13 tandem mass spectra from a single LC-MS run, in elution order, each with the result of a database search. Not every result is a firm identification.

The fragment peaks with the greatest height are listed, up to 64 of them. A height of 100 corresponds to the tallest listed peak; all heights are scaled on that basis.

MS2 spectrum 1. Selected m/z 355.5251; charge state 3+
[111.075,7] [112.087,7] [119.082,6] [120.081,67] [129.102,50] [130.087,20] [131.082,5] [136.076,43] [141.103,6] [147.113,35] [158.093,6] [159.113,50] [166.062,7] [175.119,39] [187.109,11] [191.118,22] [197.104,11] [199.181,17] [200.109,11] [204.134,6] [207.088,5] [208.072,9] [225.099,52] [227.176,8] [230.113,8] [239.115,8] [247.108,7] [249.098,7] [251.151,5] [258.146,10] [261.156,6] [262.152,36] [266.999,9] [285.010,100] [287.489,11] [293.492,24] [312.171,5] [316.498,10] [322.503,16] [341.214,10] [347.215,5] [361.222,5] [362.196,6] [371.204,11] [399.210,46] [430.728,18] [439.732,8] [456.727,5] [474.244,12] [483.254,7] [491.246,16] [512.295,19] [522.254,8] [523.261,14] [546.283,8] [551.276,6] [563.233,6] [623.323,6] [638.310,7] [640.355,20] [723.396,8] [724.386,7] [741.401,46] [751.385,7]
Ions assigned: immonium R-NH3 at 112.087; y_1-NH3 at 158.093; a_2 at 159.113; y_1 at 175.119; b_2 at 187.109; y_3^2 at 200.109; y_2 at 262.152; y_7^3 at 293.492; y_5-NH3^2 at 312.171; y_8^3 at 322.503; y_6-H2O^2 at 362.196; y_6^2 at 371.204; y_3 at 399.210; y_7-H2O^2 at 430.728; y_7^2 at 439.732; y_8-H2O^2 at 474.244; y_8^2 at 483.254; y_4 at 512.295; y_5-NH3 at 623.323; y_5 at 640.355; y_6-H2O at 723.396; y_6 at 741.401
Proposed sequence: VSHTQIHSR
Probability: 99%

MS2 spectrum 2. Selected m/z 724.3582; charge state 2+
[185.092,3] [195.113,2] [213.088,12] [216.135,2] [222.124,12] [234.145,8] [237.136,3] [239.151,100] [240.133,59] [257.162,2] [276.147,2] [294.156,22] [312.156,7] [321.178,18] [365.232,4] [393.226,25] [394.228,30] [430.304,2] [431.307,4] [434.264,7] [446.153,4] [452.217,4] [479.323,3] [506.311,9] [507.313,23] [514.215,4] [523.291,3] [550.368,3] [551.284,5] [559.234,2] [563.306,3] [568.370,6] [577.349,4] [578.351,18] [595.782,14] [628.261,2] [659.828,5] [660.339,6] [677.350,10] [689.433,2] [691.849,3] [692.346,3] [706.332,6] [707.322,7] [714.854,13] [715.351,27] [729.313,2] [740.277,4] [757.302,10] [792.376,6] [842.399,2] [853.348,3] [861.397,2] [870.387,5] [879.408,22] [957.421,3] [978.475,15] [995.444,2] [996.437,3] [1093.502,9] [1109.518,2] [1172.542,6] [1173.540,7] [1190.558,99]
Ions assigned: PD-CO internal at 185.092; PD internal at 213.088; y_2-H2O at 216.135; y_2 at 234.145; b_2-H2O at 239.151; b_2-NH3 at 240.133; b_2 at 257.162; PDV internal at 312.156; y_3 at 321.178; y_4 at 434.264; SDNE internal at 446.153; b_4-NH3 at 452.217; PDVSD internal at 514.215; b_5-NH3 at 551.284; y_5 at 563.306; y_11^2 at 595.782; PDVSDN internal at 628.261; y_12^2 at 659.828; y_6 at 677.350; p-H2O^2 at 714.854; p-NH3^2 at 715.351; y_7 at 792.376; y_8-H2O at 861.397; y_8 at 879.408; y_9 at 978.475; b_9-H2O at 995.444; b_9-NH3 at 996.437; y_10 at 1093.502; b_10-NH3 at 1109.518; y_11-H2O at 1172.542; y_11-NH3 at 1173.540; y_11 at 1190.558
Proposed sequence: QKPDVSDNEISSK isolated at M+1
Probability: 99%

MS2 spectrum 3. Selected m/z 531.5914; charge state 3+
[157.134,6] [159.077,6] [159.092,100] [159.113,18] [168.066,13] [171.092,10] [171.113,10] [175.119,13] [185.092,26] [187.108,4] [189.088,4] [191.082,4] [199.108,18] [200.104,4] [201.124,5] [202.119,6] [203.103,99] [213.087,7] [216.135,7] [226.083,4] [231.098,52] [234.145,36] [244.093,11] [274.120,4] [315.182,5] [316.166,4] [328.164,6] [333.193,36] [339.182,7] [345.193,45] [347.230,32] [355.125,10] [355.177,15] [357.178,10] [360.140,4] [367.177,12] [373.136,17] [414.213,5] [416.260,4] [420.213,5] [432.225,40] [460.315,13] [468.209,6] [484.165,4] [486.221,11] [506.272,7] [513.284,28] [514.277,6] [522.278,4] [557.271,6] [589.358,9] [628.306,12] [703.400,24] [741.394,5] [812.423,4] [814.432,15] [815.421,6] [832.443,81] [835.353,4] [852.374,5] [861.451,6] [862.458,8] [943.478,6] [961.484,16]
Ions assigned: y_2-H2O at 216.135; y_2 at 234.145; y_4 at 420.213; y_5 at 557.271; y_6 at 628.306; y_7 at 741.394; y_8 at 812.423; b_8-NH3 at 835.353; b_8 at 852.374
Proposed sequence: KGEVESEAIAHEGSK with a sodium ion in place of a proton (+21.982 Da) (unlocalised)
Probability: 40%
Not ruled out: other (confidence 60%)

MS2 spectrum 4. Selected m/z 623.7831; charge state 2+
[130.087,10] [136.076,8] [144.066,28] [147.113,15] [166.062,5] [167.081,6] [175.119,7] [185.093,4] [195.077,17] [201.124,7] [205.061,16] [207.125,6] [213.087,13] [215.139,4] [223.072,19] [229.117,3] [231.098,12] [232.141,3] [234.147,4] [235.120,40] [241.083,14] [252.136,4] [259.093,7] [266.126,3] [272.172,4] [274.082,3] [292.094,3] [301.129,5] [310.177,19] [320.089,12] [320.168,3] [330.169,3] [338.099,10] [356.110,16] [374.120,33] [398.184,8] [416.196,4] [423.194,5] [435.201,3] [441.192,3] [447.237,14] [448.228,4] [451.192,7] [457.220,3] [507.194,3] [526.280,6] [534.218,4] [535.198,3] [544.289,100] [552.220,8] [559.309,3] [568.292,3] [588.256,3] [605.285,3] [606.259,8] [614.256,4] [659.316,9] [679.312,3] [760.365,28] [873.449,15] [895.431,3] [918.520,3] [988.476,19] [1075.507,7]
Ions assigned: y_1-NH3 at 130.087; immonium Y at 136.076; a_1 at 144.066; y_1 at 147.113; DP-CO internal at 185.093; DL-CO internal at 201.124; PH-CO internal at 207.125; DP internal at 213.087; LT internal at 215.139; DL internal at 229.117; a_2 at 231.098; PH internal at 235.120; b_2-H2O at 241.083; b_2 at 259.093; HY internal at 301.129; y_2 at 310.177; DLT internal at 330.169; b_3-H2O at 356.110; b_3 at 374.120; PHY internal at 398.184; y_3 at 447.237; TDPH internal at 451.192; y_4-H2O at 526.280; y_4 at 544.289; b_5 at 588.256; y_5 at 659.316; y_6 at 760.365; y_7 at 873.449; y_8 at 988.476; y_9 at 1075.507
Proposed sequence: (+42.01)-ESDLTDPHYK
Probability: 90%

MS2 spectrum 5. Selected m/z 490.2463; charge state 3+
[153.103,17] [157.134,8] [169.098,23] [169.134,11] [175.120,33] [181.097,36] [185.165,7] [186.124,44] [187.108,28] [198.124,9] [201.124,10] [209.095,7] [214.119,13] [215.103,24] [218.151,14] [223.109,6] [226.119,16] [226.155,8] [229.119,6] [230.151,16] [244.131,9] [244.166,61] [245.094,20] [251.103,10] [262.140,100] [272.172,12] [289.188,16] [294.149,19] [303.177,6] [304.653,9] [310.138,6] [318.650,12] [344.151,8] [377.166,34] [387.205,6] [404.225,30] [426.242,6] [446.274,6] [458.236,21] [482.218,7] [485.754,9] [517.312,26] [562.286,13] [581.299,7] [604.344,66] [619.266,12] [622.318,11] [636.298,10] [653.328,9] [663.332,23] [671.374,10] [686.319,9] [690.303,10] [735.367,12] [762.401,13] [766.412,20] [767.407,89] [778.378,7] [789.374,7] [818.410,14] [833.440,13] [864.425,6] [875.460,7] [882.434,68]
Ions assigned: a_2 at 198.124; y_2-NH3 at 201.124; b_2-NH3 at 209.095; y_2 at 218.151; b_2 at 226.119; y_5-H2O^2 at 244.131; y_3 at 289.188; b_5-NH3^2 at 310.138; b_5^2 at 318.650; y_10^2 at 485.754; y_6 at 562.286; b_5-NH3 at 619.266; y_12^2 at 622.318; b_5 at 636.298; y_7 at 663.332; b_6-NH3 at 690.303; y_8 at 762.401; b_7-NH3 at 789.374; y_9 at 833.440
Proposed sequence: (+26.02)-QAC(+57.02)IHAVTGTDAAK
Probability: 80%
Not ruled out: other (confidence 20%)

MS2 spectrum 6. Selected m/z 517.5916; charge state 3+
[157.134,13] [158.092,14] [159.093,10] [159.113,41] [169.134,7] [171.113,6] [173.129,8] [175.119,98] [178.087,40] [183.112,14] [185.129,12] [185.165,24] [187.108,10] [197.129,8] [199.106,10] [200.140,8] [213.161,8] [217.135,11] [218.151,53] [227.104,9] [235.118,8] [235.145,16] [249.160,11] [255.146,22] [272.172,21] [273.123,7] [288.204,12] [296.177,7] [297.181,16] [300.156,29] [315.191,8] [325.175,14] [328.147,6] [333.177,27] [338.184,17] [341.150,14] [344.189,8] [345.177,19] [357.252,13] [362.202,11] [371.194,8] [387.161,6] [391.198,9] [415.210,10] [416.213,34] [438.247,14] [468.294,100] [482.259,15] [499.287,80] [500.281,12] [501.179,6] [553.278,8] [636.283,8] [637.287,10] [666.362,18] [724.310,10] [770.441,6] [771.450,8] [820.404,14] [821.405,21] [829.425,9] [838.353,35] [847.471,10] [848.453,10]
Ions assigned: y_1-NH3 at 158.092; a_2 at 173.129; y_1 at 175.119; b_2-H2O at 183.112; y_2-NH3 at 255.146; y_2 at 272.172; b_3 at 338.184; y_4 at 468.294; PEC(+57.02)N internal at 501.179; b_6 at 724.310; b_7 at 838.353
Proposed sequence: TVHPEC(+57.02)NPFPVPR isolated at M+1
Probability: 99%

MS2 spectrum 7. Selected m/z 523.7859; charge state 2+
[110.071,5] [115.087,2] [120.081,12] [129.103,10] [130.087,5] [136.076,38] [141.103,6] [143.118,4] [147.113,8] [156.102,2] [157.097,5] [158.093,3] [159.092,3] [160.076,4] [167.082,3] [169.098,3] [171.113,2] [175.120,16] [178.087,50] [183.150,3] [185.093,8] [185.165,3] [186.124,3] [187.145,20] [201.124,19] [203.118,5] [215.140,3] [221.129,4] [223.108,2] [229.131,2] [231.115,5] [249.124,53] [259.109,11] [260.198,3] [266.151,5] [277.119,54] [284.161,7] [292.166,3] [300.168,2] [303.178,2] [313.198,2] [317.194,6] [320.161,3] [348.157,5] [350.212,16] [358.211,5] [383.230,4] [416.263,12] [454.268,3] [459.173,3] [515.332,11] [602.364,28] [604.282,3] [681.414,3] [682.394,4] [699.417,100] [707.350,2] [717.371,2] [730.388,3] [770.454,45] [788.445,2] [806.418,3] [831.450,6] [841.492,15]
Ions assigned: immonium Y at 136.076; AP-CO internal at 141.103; VA-CO internal at 143.118; PS-CO internal at 157.097; y_1-NH3 at 158.093; PS-H2O internal at 167.082; AP internal at 169.098; VA internal at 171.113; y_1 at 175.120; a_1 at 178.087; PS internal at 185.093; y_2-NH3 at 229.131; a_2 at 249.124; b_2-H2O at 259.109; PSV-H2O internal at 266.151; b_2 at 277.119; PSV internal at 284.161; y_3-NH3 at 300.168; y_3 at 317.194; a_3 at 320.161; b_3 at 348.157; y_7^2 at 350.212; PSVV internal at 383.230; y_4 at 416.263; PSVVA internal at 454.268; y_5 at 515.332; y_6 at 602.364; y_7-NH3 at 682.394; y_7 at 699.417; y_8 at 770.454; y_9 at 841.492
Proposed sequence: (+42.01)-YAAPSVVAAR
Probability: 80%
Not ruled out: other (confidence 20%)

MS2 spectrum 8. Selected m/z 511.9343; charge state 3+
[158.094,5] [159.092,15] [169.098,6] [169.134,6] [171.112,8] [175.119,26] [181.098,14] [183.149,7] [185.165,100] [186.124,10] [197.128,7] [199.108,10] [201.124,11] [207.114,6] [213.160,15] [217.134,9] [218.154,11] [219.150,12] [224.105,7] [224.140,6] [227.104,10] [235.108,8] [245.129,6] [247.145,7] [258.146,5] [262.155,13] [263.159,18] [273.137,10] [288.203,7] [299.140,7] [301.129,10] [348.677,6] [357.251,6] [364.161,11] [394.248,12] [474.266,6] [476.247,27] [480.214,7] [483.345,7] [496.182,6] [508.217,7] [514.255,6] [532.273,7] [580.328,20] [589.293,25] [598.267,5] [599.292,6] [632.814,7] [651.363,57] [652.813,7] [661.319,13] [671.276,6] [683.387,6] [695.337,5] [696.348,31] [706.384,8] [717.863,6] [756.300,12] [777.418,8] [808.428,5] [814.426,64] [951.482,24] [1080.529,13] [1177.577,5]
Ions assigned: y_1-NH3 at 158.094; immonium W at 159.092; y_1 at 175.119; b_4 at 514.255; b_5 at 661.319
Proposed sequence: RGYHFNVQIWGR isolated at M+1
Probability: 35%
Not ruled out: LVQQEFKEEIDR (confidence 25%); other (confidence 40%)
Another sequence also explains some of the peaks.

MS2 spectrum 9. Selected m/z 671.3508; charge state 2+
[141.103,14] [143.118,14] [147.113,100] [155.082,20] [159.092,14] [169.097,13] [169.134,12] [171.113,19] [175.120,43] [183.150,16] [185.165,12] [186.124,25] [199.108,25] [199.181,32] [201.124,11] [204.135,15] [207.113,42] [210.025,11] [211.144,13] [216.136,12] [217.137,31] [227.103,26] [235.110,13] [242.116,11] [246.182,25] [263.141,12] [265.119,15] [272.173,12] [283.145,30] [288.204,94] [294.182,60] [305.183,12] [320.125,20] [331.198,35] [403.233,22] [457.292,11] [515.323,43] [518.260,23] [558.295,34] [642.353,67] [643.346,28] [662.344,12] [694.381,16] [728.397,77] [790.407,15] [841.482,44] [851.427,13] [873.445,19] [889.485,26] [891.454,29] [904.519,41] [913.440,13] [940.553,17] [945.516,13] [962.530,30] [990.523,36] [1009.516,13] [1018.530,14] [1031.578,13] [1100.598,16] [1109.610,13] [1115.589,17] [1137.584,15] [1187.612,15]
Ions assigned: b_2 at 155.082; y_1 at 175.120; b_3 at 242.116; y_2 at 288.204; y_3 at 403.233; y_4 at 518.260; p-H2O^2 at 662.344; y_6 at 728.397; y_7 at 841.482; y_8 at 940.553; y_9 at 1100.598; y_10 at 1187.612
Proposed sequence: GPSC(+57.02)VLPIN(+0.98)DIR
Probability: 90%

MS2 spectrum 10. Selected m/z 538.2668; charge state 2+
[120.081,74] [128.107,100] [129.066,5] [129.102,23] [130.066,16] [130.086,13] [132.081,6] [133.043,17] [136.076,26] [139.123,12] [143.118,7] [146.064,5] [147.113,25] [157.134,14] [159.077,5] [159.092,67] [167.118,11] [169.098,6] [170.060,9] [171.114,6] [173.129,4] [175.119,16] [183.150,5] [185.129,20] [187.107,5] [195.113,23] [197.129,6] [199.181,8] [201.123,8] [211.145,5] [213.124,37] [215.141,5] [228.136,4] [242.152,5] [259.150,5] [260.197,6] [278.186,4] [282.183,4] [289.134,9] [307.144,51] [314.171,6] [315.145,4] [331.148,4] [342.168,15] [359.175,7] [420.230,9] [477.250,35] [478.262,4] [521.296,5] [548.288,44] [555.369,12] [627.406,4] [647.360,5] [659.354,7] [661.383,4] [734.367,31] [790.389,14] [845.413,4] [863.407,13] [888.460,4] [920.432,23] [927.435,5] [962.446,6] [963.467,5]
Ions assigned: a_1 at 128.107; AG internal at 129.066; y_1-H2O at 129.102; y_1-NH3 at 130.086; immonium C(cam) at 133.043; GL-CO internal at 143.118; y_1 at 147.113; immonium W at 159.092; GL internal at 171.114; a_2 at 185.129; b_2-H2O at 195.113; b_2 at 213.124; AGL internal at 242.152; y_2-H2O at 289.134; y_2 at 307.144; a_3 at 314.171; WAG internal at 315.145; b_3 at 342.168; y_6-NH3^2 at 359.175; y_3 at 420.230; y_4 at 477.250; y_5 at 548.288; y_6 at 734.367; y_7 at 863.407; y_8 at 920.432
Proposed sequence: (+42.01)-LGEWAGLC(+57.02)K
Probability: 85%
Not ruled out: other (confidence 15%)

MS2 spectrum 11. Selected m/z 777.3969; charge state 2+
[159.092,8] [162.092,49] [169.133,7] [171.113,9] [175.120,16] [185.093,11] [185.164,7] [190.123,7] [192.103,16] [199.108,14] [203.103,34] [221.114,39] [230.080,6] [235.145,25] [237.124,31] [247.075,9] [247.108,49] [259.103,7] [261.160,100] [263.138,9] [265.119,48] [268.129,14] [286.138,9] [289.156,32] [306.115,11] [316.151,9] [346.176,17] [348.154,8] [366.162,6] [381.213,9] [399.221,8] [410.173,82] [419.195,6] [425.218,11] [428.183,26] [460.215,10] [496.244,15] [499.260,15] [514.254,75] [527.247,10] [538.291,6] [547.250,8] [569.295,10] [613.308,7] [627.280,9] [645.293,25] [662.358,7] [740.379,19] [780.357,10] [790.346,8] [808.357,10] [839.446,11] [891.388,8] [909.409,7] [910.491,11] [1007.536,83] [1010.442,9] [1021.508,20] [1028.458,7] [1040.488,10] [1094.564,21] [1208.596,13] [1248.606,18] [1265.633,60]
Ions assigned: y_1 at 175.120; GNS internal at 259.103; a_2 at 261.160; b_2 at 289.156; b_3 at 346.176; y_3 at 425.218; b_4 at 460.215; y_4 at 538.291; b_5 at 547.250; b_6-NH3 at 627.280; y_6 at 740.379; y_7 at 839.446; y_8 at 910.491; y_9 at 1007.536; y_10 at 1094.564; y_11 at 1208.596; y_12-NH3 at 1248.606; y_12 at 1265.633
Proposed sequence: (+26.02)-VYGNSPAVMALSYR
Probability: 80%
Not ruled out: other (confidence 20%)

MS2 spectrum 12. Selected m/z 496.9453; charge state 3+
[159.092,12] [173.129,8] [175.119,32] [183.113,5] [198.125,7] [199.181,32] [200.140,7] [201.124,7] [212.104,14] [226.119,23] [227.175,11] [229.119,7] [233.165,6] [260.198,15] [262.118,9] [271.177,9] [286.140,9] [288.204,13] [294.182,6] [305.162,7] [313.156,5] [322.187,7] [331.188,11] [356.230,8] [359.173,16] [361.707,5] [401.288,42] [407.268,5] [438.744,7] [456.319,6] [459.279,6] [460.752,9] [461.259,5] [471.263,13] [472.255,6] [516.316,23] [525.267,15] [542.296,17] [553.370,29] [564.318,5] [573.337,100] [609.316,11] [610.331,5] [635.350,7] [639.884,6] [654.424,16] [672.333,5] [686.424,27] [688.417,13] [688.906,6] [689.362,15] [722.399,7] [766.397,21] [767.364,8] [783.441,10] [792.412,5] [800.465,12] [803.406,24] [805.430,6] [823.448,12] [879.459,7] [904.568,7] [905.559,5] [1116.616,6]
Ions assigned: y_1 at 175.119; LL-CO internal at 199.181; ID-CO internal at 201.124; b_2-NH3 at 226.119; LL internal at 227.175; ID internal at 229.119; FN internal at 262.118; y_2-NH3 at 271.177; LGD internal at 286.140; y_2 at 288.204; b_3 at 356.230; y_3 at 401.288; b_4 at 471.263; y_4 at 516.316; b_5-NH3 at 525.267; b_5 at 542.296; y_5 at 573.337; b_6-NH3 at 672.333; y_6 at 686.424; b_6 at 689.362; y_7-NH3 at 783.441; y_7 at 800.465; b_7 at 803.406
Proposed sequence: (+57.02)-GKIDAFNLGDLLR
Probability: 60%
Not ruled out: GK(+57.02)IDAFNLGDLLR (confidence 10%); other (confidence 30%)
Too few site-determining ions to place the modification firmly.

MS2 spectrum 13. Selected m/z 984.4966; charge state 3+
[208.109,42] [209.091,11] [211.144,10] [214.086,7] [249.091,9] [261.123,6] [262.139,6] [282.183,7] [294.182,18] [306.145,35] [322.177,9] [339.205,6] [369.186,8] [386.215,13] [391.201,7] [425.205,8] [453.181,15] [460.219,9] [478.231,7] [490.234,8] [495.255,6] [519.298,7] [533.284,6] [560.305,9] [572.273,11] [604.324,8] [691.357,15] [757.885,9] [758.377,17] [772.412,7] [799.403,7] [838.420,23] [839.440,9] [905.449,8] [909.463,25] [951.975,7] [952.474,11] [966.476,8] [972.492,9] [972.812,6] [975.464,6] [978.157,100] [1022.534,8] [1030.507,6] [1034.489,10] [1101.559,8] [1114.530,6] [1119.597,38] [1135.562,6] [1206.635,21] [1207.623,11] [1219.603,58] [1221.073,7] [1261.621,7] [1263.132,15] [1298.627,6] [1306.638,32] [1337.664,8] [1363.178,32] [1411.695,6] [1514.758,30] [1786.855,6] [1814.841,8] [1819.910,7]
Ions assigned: b_2-H2O at 208.109; b_2-NH3 at 209.091; PI internal at 211.144; PLA internal at 282.183; AFS internal at 306.145; b_3-NH3 at 322.177; b_3 at 339.205; y_3-NH3 at 369.186; y_3 at 386.215; b_5-H2O at 495.255; y_4 at 533.284; y_10^2 at 560.305; y_5 at 604.324; y_6 at 691.357; y_7 at 838.420; y_8 at 909.463; b_9 at 975.464; p-H2O^3 at 978.157; y_9 at 1022.534; b_10-NH3 at 1114.530; y_10 at 1119.597; y_20^2 at 1135.562; y_11 at 1206.635; y_22^2 at 1219.603; y_23^2 at 1263.132; b_12-NH3 at 1298.627; y_24^2 at 1306.638; y_12 at 1337.664; y_25^2 at 1363.178; y_26^2 at 1411.695; b_17-NH3 at 1814.841; y_17 at 1819.910
Proposed sequence: QPISSPAMYRPSLNAMSPLAFSAFPNR isolated at M+1
Probability: 99%

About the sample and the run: The sample is from Bombyx mori. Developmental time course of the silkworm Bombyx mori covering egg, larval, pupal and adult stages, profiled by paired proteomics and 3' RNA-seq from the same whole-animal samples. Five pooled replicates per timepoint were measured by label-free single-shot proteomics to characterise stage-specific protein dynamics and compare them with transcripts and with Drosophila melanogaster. Experimental condition: material: whole animal; time: pupa, day 3 post-pupation; stage: pupa. Cleaved with trypsin. Spectra from Orbitrap Exploris 480, fragmentation method HCD.